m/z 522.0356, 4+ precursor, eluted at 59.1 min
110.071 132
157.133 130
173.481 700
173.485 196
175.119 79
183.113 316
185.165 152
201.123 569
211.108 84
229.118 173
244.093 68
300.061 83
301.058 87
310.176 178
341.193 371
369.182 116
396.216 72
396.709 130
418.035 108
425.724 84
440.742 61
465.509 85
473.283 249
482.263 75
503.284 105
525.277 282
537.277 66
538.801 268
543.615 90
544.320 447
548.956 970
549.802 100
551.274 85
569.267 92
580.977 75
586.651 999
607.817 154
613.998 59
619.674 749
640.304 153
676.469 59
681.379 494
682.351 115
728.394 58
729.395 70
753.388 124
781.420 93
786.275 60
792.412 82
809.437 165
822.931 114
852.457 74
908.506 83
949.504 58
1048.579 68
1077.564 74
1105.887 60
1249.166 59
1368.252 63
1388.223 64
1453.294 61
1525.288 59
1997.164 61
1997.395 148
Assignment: EVVLAERPDAPVQHAANIR (confidence 0.99)
Modified residues: none
Elemental formula: C90H149N29O28
Error: +0.3 ppm
Matched intensity: 60%
Protein: CMP/dCMP-type deaminase domain-containing protein (CHLRE_13g570550v5, A0A2K3CZM2)
Neutral mass: 2084.113 Da
Order not shown by the fragments: E1-V2, R7-D9, A16-I18
Peaks accounted for:
110.071,imm H
175.119,y1
201.123,a2
211.108,b2-H2O
229.118,b2
310.176,b3-H2O
341.193,y6++
396.709,y7-NH3++
473.283,y4
482.263,y13+++
503.284,y9++
525.277,y14+++
538.801,y10++
544.320,y5
548.956,y15+++
586.651,y16+++
619.674,y17+++
681.379,y6
792.412,y7-NH3
809.437,y7
822.931,y15++
908.506,y8

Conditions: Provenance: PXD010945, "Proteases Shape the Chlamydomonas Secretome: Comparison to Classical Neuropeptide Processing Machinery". Material from Chlamydomonas reinhardtii was analysed. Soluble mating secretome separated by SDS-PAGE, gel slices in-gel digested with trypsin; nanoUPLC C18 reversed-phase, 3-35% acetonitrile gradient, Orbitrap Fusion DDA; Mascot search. Sample details: material: soluble secretome of mating gametes; extract: SDS-PAGE gel slice, tryptic digest. Protein cleavage by trypsin. Fragmentation by HCD; spectra measured on Orbitrap Fusion.